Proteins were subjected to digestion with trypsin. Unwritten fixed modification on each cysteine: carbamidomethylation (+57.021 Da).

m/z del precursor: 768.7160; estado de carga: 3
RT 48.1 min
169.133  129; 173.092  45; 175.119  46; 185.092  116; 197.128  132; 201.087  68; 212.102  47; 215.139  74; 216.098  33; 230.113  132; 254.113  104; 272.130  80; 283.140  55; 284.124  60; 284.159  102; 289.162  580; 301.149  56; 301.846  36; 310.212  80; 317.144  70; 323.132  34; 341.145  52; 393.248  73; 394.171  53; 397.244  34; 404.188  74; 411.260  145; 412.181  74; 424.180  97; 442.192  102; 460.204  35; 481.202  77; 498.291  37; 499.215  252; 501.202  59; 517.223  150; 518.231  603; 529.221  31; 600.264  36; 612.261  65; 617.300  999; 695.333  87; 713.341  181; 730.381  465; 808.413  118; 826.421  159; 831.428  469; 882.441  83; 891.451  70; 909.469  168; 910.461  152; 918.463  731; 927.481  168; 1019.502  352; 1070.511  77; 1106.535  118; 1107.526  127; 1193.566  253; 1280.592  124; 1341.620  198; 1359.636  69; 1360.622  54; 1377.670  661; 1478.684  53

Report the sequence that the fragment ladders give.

The precursor's neutral mass is 2303.126 Da, given m/z 768.7160 and charge 3+.

y-ion series, C-terminus onward, starting at 19.018 (water plus a proton):
y1 175.119: +156.101 = R
y2 289.162: +114.043 = N
y3 404.188: +115.026 = D
y4 518.231: +114.043 = N
y5 617.300: +99.069 = V
y6 730.381: +113.081 = L/I
y7 831.428: +101.047 = T
y8 918.463: +87.035 = S
y9 1019.502: +101.039 = T
y10 1106.535: +87.033 = S
y11 1193.566: +87.031 = S
y12 1280.592: +87.026 = S
y14 1478.684: +198.092 = possibly P + T (order not shown)
Remainder from the last y ion to MH+: 825.45 = an unread stretch

b fragments, read from the N-terminus, starting with one proton (1.007):
b2 201.087: +200.080 = possibly A + E (order not shown)
b 517.223: +316.136 = possibly C(+57.02) + R (order not shown)
b 713.341: +196.118 = possibly P + V (order not shown)
b 826.421: +113.080 = L/I
b 927.481: +101.060 = T

Across the two ladders, b 927.481 to the complement of y 1280.592: 97.07 = P

These singly charged ions give only part of the sequence: [200.080 Da][316.136 Da][196.118 Da]LTPSSSTSTLVNDNR. L = Leu or Ile.

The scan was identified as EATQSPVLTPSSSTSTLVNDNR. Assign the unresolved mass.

- EA: calculated 200.080, observed 200.080
- TQS: calculated 316.138, observed 316.136
- PV: calculated 196.121, observed 196.118
Total: 2303.124 Da calculated, 2303.126 Da from the precursor.

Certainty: 99%
Interpreted peaks:
169.133 → internal-PV-28
173.092 → a2
175.119 → y1
185.092 → internal-SP
197.128 → internal-PV
201.087 → b2
212.102 → internal-TQ-18
215.139 → internal-LT
216.098 → internal-QS
230.113 → internal-TQ
283.140 → internal-ATQ-18
284.124 → b3-18
284.159 → internal-SPV
289.162 → y2
301.149 → internal-ATQ
310.212 → internal-PVL
317.144 → internal-TQS
397.244 → internal-SPVL
404.188 → y3
411.260 → internal-PVLT
412.181 → b4-18
460.204 → internal-PSSST
499.215 → b5-18
501.202 → y4-17
517.223 → b5
518.231 → y4
600.264 → y5-17
617.300 → y5
695.333 → b7-18
713.341 → b7
730.381 → y6
808.413 → b8-18
826.421 → b8
831.428 → y7
909.469 → b9-18
910.461 → b9-17
918.463 → y8
927.481 → b9
1019.502 → y9
1106.535 → y10
1193.566 → y11
1280.592 → y12
1359.636 → y13-18
1360.622 → y13-17
1377.670 → y13
1478.684 → y14